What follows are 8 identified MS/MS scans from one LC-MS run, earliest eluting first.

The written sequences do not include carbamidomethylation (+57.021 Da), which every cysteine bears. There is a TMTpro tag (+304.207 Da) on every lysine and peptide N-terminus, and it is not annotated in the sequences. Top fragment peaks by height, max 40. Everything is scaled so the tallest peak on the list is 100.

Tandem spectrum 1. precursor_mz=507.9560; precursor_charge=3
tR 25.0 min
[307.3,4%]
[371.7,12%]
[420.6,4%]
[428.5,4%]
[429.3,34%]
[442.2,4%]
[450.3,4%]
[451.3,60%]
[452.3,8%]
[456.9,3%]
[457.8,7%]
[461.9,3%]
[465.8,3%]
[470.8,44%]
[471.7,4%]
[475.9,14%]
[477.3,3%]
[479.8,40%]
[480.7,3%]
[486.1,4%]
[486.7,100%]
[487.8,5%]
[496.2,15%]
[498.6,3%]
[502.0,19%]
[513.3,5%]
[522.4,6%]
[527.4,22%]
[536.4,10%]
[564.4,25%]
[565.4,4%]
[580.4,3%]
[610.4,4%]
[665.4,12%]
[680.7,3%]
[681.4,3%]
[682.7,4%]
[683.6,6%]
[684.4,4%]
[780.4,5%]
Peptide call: HGNEDTIK
Reliability: 0.99
Modifications: only the fixed ones | Theoretical neutral mass: 1520.8444 Da | Bond coverage: 5 of 7
Labelled peaks:
ion	m/z
b4++	371.7
b5++	429.3
b1	442.2
y1	451.3
y1 M+1	452.3
b6-H2O++	470.8
b6++	479.8
prec-H2O+++	502.0
b7-H2O++	527.4
b7++	536.4
y2	564.4
y2 M+1	565.4
y3	665.4
y4	780.4

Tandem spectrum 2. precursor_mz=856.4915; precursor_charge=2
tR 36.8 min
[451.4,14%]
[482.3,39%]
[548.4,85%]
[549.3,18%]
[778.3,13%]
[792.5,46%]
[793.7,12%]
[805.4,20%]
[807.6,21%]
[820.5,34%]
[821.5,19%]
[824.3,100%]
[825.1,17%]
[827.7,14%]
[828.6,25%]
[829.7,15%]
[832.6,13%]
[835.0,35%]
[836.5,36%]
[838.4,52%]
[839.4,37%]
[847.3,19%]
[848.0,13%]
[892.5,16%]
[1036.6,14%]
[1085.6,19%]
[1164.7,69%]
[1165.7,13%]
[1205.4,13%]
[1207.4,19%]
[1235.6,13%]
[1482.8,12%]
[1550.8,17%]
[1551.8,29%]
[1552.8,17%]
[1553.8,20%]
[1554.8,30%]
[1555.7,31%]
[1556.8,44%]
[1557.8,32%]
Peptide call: TVSEVSEQPK
Reliability: 0.99
Modifications: only the fixed ones | Theoretical neutral mass: 1710.9649 Da | Bond coverage: 5 of 9
Labelled peaks:
ion	m/z
y1	451.4
y2	548.4
y2 M+1	549.3
y4	805.4
b5	820.5
b5 M+1	821.5
prec-H2O++	847.3
y5	892.5
b7	1036.6
b8	1164.7
b8 M+1	1165.7

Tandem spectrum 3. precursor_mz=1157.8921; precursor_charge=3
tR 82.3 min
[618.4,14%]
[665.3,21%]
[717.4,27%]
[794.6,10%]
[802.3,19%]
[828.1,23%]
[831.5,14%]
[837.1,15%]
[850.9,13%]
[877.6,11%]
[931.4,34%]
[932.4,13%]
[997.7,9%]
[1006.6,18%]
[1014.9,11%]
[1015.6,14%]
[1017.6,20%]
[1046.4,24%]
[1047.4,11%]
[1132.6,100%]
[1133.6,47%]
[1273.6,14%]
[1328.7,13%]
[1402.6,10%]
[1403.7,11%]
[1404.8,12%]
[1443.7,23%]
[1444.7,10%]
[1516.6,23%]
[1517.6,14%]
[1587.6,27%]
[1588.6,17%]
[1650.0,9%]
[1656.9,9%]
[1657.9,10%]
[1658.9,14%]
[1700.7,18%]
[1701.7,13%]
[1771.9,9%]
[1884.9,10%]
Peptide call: EALVNWDPVDQTVLANEQVDEHGCSWR
Reliability: 0.99
Modifications: only the fixed ones | Theoretical neutral mass: 3470.6486 Da | Bond coverage: 17 of 26
Labelled peaks:
ion	m/z
b3	618.4
y5	665.3
b4	717.4
y13++	794.6
y6	802.3
b5	831.5
b12++	837.1
y14++	850.9
b13-H2O++	877.6
y7	931.4
y7 M+1	932.4
y17++	1014.9
b6	1017.6
y8	1046.4
y8 M+1	1047.4
b7	1132.6
b7 M+1	1133.6
y10	1273.6
b9	1328.7
y11	1402.6
b10	1443.7
b10 M+1	1444.7
y12	1516.6
y12 M+1	1517.6
y13	1587.6
y13 M+1	1588.6
y14	1700.7
y14 M+1	1701.7
b13	1771.9
b14	1884.9

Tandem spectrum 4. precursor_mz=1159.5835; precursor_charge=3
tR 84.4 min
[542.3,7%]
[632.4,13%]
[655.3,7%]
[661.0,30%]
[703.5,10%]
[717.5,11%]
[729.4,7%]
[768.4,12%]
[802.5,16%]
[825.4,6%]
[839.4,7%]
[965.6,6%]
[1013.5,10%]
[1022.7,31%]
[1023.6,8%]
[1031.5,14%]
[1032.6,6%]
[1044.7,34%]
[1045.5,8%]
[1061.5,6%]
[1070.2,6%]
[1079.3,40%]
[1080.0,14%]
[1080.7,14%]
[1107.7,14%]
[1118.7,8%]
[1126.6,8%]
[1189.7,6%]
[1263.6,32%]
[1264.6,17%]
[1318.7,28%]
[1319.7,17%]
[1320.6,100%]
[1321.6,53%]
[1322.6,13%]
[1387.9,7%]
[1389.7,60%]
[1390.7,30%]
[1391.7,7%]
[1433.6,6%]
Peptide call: DLAVVTQSAEAPAEEDLLGPNCYYDK
Reliability: 0.90
Modifications: only the fixed ones | Theoretical neutral mass: 3475.7314 Da | Bond coverage: 11 of 25
Labelled peaks:
ion	m/z
y7++	632.4
y8++	661.0
b4	703.5
y9++	717.5
y3	729.4
b5	802.5
b7-H2O or b17-H2O++	1013.5
b17++	1022.7
b7	1031.5
b7 M+1	1032.6
y15++	1044.7
b18-H2O++	1070.2
b18++	1079.3
b19++	1107.7
b8	1118.7
b9	1189.7
y7	1263.6
y7 M+1	1264.6
b10	1318.7
b10 M+1	1319.7
y8	1320.6
y8 M+1	1321.6
y22++	1387.9
b11	1389.7
b11 M+1	1390.7
y9	1433.6

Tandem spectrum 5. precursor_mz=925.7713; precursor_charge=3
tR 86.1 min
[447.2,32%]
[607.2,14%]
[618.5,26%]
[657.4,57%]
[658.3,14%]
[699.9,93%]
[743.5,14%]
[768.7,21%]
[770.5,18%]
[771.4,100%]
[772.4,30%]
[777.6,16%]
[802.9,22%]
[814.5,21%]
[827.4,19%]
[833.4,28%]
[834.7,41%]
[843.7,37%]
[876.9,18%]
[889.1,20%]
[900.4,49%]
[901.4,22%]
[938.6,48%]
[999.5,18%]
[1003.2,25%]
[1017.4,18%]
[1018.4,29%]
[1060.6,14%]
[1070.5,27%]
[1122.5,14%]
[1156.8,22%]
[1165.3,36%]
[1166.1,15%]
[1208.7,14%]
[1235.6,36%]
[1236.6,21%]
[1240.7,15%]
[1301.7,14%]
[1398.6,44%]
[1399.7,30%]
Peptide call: VLMEDDDLYSCMVENPISQGR
Reliability: 0.90
Modifications: only the fixed ones | Theoretical neutral mass: 2774.2886 Da | Bond coverage: 10 of 20
Labelled peaks:
ion	m/z
y4	447.2
b8++	618.5
y6	657.4
y6 M+1	658.3
b9++	699.9
b10++	743.5
y7	771.4
y7 M+1	772.4
b11-H2O++	814.5
y14++	827.4
b12++	889.1
y8	900.4
y8 M+1	901.4
b13++	938.6
y9	999.5
b14++	1003.2
b7	1122.5
b17++	1165.3
b18++	1208.7
b8	1235.6
b8 M+1	1236.6
b9	1398.6
b9 M+1	1399.7

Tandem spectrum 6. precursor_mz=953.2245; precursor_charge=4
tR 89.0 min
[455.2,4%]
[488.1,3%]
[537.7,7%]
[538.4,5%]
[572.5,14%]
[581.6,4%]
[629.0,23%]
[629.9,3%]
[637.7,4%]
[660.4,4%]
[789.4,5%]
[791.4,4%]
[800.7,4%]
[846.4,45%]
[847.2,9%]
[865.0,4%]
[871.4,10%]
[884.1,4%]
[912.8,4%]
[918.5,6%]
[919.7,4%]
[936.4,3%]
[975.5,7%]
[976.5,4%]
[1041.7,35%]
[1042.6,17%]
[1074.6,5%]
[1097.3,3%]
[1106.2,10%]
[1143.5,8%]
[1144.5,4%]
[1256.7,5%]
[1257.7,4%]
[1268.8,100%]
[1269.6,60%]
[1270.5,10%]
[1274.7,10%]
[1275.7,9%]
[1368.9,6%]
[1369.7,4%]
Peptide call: LLEEEGVSLPDLEPAPLDSLCSGASAEEPTSHR
Reliability: 0.90
Modifications: only the fixed ones | Theoretical neutral mass: 3808.8638 Da | Bond coverage: 8 of 32
Labelled peaks:
ion	m/z
b3	660.4
b4	789.4
y24+++	846.4
b5	918.5
b5 M+1	919.7
b6	975.5
b6 M+1	976.5
y20++	1041.7
b7	1074.6
y21++	1106.2
b8-H2O	1143.5
b8-H2O M+1	1144.5
b9-H2O	1256.7
b9-H2O M+1	1257.7
y24++	1268.8
b9	1274.7
b9 M+1	1275.7
y26++	1368.9

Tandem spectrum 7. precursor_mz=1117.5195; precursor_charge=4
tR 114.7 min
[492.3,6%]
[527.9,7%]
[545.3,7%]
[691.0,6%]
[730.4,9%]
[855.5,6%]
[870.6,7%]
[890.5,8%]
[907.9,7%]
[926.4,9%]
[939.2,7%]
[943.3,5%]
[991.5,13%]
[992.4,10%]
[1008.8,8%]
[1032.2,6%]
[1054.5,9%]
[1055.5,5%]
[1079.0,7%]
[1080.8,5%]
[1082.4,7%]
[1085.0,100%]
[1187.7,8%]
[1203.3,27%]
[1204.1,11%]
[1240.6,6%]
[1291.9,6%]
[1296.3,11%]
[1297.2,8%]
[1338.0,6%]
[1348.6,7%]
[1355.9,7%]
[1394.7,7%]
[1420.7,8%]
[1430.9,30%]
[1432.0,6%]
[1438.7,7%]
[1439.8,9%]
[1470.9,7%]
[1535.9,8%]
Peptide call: STASGFAGAADSAETEQEENFWSQALEDLETCGQSGILR
Reliability: 0.90
Modifications: only the fixed ones | Theoretical neutral mass: 4466.0417 Da | Bond coverage: 13 of 38
Labelled peaks:
ion	m/z
y5	545.3
y7	730.4
b6	855.5
y8	890.5
b7	926.4
y9	991.5
y9 M+1	992.4
b9	1054.5
b9 M+1	1055.5
b21++	1203.3
b11	1240.6
b22++	1296.3
y12	1348.6
y23++	1355.9
b24-H2O++	1394.7
y25++	1470.9

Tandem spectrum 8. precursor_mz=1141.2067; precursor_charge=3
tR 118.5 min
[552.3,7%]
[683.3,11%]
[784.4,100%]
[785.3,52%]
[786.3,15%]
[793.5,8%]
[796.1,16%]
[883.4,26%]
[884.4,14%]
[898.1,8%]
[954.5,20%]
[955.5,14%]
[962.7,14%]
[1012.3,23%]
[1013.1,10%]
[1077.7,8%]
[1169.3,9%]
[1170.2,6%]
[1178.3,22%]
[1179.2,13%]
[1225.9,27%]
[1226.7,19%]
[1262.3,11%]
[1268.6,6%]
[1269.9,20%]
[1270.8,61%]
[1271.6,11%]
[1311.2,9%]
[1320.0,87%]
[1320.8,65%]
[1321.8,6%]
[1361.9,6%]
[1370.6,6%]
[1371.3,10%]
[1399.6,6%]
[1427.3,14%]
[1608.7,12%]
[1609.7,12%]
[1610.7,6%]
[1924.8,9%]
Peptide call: M[Oxidation]DLIDLEDETIDAEVMNSLAVTMDDFR
Reliability: 0.90
Modifications: oxidation on M1 | Theoretical neutral mass: 3420.5947 Da | Bond coverage: 12 of 26
Labelled peaks:
ion	m/z
y4	552.3
y5	683.3
y6	784.4
y6 M+1	785.3
b4	793.5
y7	883.4
y7 M+1	884.4
b13++	898.1
y8	954.5
y8 M+1	955.5
b14++	962.7
b15++	1012.3
b16++	1077.7
b18-H2O++	1169.3
b18++	1178.3
y11	1268.6
b20++	1269.9
b21++	1320.0
b22++	1370.6
y12	1399.6
b11	1608.7
b11 M+1	1609.7

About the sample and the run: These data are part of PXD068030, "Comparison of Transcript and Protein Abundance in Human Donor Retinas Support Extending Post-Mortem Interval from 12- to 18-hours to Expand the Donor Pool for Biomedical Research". Origin (species): Homo sapiens. Experimental condition: material: retina (macular punch inferior to fovea); mixed in multiplex: post-mortem interval 12 h and 18 h, 7 donors; fraction: high pH fraction 21% acetonitrile. The proteins had been digested by trypsin. How were the spectra acquired? On Orbitrap Eclipse, using CID. Fragments were measured at unit resolution, so match them within 0.5 m/z.